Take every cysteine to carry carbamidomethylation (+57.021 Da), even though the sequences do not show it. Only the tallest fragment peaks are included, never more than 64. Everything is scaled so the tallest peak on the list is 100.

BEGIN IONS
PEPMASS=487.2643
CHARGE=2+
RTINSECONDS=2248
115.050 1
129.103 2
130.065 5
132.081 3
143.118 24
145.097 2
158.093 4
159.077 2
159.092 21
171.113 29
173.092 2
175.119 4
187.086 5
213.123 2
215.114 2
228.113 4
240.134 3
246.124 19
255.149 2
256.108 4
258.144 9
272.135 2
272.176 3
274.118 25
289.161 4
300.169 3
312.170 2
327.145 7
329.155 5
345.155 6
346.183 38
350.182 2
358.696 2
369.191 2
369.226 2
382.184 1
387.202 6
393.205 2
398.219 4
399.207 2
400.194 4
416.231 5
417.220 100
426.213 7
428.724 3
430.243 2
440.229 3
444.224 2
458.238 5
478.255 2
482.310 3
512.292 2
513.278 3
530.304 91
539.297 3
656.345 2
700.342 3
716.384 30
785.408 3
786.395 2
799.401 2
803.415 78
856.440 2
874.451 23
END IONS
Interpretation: VASWLAGGGR (0.99)
Formula: C43H68N14O12 | Share of listed intensity explained: 91% | Bonds covered: 8 of 9 | Organism: Homo sapiens | Neutral mass: 972.514 Da | Stretches of unproven order: none
Assignments: y5+ 417.220, y6+ 530.304, y8+ 803.415, y4+ 346.183, y7+ 716.384, b2+ 171.113, internal SW 274.118, a2+ 143.118, y9+ 874.451, imm(W) 159.092, internal SW-CO 246.124, b3+ 258.144, internal ASW-H2O 327.145, b4-H2O+ 426.213, internal SWL 387.202, internal ASW 345.155, internal ASWL 458.238, y4-NH3+ 329.155, a4+ 416.231, y5-NH3+ 400.194, internal SW-H2O 256.108, y1+ 175.119, y1-NH3+ 158.093, y3+ 289.161, internal WL-CO 272.176, y9-H2O++ 428.724, b3-H2O+ 240.134, internal WL 300.169, y8-H2O+ 785.408, b5-H2O+ 539.297, y6-NH3+ 513.278, y7-NH3++ 350.182, y3-NH3+ 272.135, y8-H2O++ 393.205, internal SWL-H2O 369.191, internal AS 159.077, b4+ 444.224, y9-H2O+ 856.440, parent-H2O++ 478.255, y2-NH3+ 215.114, y8-NH3+ 786.395, y7++ 358.696, internal GG 115.050

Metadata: The analysed material came from Homo sapiens. The technique used to fragment the peptides was HCD.